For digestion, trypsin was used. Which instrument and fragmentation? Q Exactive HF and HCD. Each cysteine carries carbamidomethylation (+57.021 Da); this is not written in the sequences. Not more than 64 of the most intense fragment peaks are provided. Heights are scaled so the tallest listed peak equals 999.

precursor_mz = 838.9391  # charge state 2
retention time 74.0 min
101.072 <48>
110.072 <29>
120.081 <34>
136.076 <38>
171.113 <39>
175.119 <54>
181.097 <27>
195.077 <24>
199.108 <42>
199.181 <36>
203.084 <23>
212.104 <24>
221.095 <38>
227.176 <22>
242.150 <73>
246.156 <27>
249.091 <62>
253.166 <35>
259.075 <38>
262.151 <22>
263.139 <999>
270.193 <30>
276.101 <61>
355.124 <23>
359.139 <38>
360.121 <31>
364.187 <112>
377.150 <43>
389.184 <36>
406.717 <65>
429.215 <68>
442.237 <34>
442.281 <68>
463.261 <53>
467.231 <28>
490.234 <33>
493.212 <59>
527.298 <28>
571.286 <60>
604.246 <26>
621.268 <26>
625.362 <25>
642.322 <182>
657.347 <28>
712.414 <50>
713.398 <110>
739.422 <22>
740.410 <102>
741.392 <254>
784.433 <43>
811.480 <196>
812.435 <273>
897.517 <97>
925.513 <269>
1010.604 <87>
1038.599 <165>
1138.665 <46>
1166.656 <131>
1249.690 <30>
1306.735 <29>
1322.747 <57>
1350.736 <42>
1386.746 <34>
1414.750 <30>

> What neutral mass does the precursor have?
Result 1675.864 Da; calc: (m/z − 1.00728) × 2.

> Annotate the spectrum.
y2 263.139
y3 364.187
b2 270.193
b4 442.237
b5 571.286
b6 642.322
b7 741.392
b8 812.435
b8^2 406.717
b9 925.513
b9^2 463.261
b10 1038.599
b11 1166.656
b12^2 657.347
b13 1414.750
y4-H2O 493.212
y5-H2O 621.268
b2-NH3 253.166
b12-CH4SO 1249.690
b13-CH4SO 1350.736
a7 713.398
a8 784.433
a9 897.517
a10 1010.604
a11 1138.665
a13 1386.746
int. AV 171.113
int. TP-H2O 181.097
int. TP 199.108
int. LL-CO 199.181
int. M(ox)T-CO 221.095
int. LL 227.176
int. LQ 242.150
int. M(ox)T 249.091
int. QM(ox) 276.101
int. QM(ox)T-H2O 359.139
int. QM(ox)T 377.150
int. LQM(ox) 389.184
int. LQM(ox)T 490.234
imm Q 101.072
imm F 120.081

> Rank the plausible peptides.
LRGDEAVALLQM(ox)TPF, probability 0.99

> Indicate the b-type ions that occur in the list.
b2, b4, b5, b6, b7, b8, b9, b10, b11, b12 and b13.

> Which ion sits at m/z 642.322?
That peak, m/z 642.322, is b6: the first 6 residues (LRGDEA), charge 1+.